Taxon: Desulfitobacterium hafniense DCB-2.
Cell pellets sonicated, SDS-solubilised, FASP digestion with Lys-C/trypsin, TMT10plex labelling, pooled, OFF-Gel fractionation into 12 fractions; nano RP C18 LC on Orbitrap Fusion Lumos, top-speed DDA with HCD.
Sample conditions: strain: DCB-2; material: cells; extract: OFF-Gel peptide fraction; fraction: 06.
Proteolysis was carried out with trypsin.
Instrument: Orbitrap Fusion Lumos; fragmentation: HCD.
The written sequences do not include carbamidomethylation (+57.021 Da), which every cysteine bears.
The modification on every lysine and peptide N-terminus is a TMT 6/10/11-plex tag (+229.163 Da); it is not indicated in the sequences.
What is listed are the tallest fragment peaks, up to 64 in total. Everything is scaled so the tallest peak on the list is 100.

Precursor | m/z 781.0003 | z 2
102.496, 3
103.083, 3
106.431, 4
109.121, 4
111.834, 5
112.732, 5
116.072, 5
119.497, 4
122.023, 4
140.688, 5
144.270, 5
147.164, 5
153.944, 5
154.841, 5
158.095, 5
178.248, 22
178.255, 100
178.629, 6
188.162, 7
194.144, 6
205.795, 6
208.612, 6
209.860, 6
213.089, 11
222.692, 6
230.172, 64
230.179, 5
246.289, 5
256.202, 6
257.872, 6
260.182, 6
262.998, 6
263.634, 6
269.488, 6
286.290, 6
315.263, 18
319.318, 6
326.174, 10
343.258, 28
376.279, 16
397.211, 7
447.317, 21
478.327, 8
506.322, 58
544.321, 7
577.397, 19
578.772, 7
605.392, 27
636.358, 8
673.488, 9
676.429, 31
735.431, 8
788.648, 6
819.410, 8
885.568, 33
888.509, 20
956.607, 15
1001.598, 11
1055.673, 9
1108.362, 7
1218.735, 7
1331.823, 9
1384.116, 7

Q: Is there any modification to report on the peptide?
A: Negative.

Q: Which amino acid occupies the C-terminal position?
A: It is lysine (K).

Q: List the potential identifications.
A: LYVAPDLIAK (99%)

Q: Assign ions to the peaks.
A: 230.172 -> tag ion; 506.322 -> b2; 885.568 -> y6; 676.429 -> b4; 343.258 -> b1; 605.392 -> b3; 447.317 -> y2; 888.509 -> b6; 577.397 -> a3; 315.263 -> a1; 376.279 -> y1; 956.607 -> y7; 1001.598 -> b7; 213.089 -> PD internal; 326.174 -> PDL internal; 1055.673 -> y8; 673.488 -> y4; 478.327 -> a2; 397.211 -> APDL internal; 1218.735 -> y9

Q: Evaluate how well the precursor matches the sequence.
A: Referenced to the computed m/z of 780.9919, the error is +10.7 ppm.

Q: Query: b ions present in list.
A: b1, b2, b3, b4, b6 and b7.

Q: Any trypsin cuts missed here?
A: No.

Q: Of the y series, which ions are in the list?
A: y1, y2, y4, y6, y7, y8 and y9.